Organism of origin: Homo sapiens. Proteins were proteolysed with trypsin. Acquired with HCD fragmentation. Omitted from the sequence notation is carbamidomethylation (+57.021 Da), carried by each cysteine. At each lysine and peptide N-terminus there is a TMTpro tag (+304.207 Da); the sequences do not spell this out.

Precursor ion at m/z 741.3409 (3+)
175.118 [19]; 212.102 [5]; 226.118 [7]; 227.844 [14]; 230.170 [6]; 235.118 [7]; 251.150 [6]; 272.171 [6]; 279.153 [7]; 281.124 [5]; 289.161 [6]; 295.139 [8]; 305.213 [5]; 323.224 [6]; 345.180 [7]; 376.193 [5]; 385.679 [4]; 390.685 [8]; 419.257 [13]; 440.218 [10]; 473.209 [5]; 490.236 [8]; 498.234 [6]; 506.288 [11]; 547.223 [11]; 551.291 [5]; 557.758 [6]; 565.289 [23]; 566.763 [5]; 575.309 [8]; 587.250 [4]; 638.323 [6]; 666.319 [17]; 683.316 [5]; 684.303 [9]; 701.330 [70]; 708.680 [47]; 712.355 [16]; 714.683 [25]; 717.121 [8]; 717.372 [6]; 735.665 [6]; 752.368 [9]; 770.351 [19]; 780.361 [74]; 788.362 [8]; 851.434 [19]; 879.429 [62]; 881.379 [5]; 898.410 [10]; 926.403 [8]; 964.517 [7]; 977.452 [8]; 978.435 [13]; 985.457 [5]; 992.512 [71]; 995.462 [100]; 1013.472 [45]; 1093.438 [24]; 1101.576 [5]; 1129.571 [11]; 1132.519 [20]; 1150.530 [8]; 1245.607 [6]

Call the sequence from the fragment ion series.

A neutral mass of 2221.001 Da follows from the precursor at m/z 741.3409 with charge 3+.

We read the y series from the C-terminus, starting from water plus a proton (19.018):
y1 175.118: +156.100 = R
y2 289.161: +114.043 = N
y3 376.193: +87.032 = S
y4 490.236: +114.043 = N
y6 701.330: +211.094 = a gap that could be N + P
y? 1093.438: +392.108 = a gap, left open
Difference between MH+ and the last y ion: 1128.57 = a gap, left open

b ladder as read from the N-terminus, with a proton (1.007) as the base:
b1 419.257: +418.250 = N with the terminal +304.21
b2 506.288: +87.031 = S
b3 666.319: +160.031 = C(+57.02)
b4 780.361: +114.042 = N
b5 879.429: +99.068 = V
b6 992.512: +113.083 = L/I
b7 1129.571: +137.059 = H

Combined: NSCNVLH(392.108 Da)(211.094 Da)NSNR. These steps give only the mass of each gap. Any L could be I.

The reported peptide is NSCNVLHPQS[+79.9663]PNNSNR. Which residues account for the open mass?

PQS[+79.9663] weighs 392.110, for the gap of 392.108.
PN weighs 211.096, for the gap of 211.094.
The peptide's calculated mass is 2221.002 Da.

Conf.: 99%
Peak assignments: 175.12 y1; 289.16 y2; 376.19 y3; 490.24 y4; 701.33 y6; 1093.44 y9; 547.22 y9 2+; 419.26 b1; 506.29 b2; 666.32 b3; 780.36 b4; 879.43 b5; 992.51 b6; 1129.57 b7; 565.29 b7 2+; 473.21 y4-NH3; 587.25 y5-NH3; 683.32 y6-H2O; 684.30 y6-NH3; 770.35 y7-H3PO4; 385.68 y7-H3PO4 2+; 898.41 y8-H3PO4; 995.46 y9-H3PO4; 498.23 y9-H3PO4 2+; 1132.52 y10-H3PO4; 566.76 y10-H3PO4 2+; 1245.61 y11-H3PO4; 712.36 b10-H3PO4 2+; 638.32 a3; 752.37 a4; 851.43 a5; 964.52 a6; 1101.58 a7; 708.68 precursor-H3PO4 3+; 735.67 precursor-NH3 3+; 212.10 PN internal; 226.12 PQ internal; 235.12 HP internal; 251.15 LH internal; 305.21 cleaved tag